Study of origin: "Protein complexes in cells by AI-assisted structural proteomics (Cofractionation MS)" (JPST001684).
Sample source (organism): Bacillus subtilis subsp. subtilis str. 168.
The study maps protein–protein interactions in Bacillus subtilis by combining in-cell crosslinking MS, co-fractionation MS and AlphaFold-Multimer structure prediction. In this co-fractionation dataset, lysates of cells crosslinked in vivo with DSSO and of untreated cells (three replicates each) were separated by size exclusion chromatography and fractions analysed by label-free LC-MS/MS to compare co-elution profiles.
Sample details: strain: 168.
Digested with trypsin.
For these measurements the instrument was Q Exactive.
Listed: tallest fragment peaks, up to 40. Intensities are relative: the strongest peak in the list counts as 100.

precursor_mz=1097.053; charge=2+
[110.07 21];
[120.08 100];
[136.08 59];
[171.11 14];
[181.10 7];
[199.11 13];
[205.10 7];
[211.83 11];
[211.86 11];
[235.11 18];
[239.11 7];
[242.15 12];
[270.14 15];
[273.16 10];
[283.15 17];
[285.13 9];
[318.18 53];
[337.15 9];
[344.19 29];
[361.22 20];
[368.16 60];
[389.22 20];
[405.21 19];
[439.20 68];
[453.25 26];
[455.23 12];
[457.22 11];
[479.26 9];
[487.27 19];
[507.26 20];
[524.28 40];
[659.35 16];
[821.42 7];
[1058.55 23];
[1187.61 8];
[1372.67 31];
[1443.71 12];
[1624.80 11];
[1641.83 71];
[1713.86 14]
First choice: LGFYAPTAGQEASQIATHFAL
Certainty: high
Competing matches: -
Mods: none
Bonds covered: 9 of 20
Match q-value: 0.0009
From protein: Pyruvate dehydrogenase E1 component subunit alpha (pdhA, P21881)
Neutral mass: 2192.091 Da
Residues whose order the peaks leave open: L1-G2, Y4-A5, P6-T7, G9-Q10, A12-I15, A16-T17, H18-L21
Peak assignments: {"487.27": "y(4)", "659.35": "y(6) +AT", "1058.55": "y(10)", "1187.61": "y(11) +E", "1372.67": "y(13) +GQ", "1443.71": "y(14) +A", "1641.83": "y(16) +PT", "171.11": "b(2) +LG", "318.18": "b(3) +F", "821.42": "b(8)", "1624.80": "y(16)-17", "181.10": "int PT-18", "199.11": "int PT", "205.10": "int GF", "235.11": "int YA", "239.11": "int TH", "242.15": "int QI", "270.14": "int APT", "285.13": "int HF", "368.16": "int GFY", "439.20": "int GFYA", "457.22": "int ATHF", "110.07": "imm. H", "120.08": "imm. F", "136.08": "imm. Y"}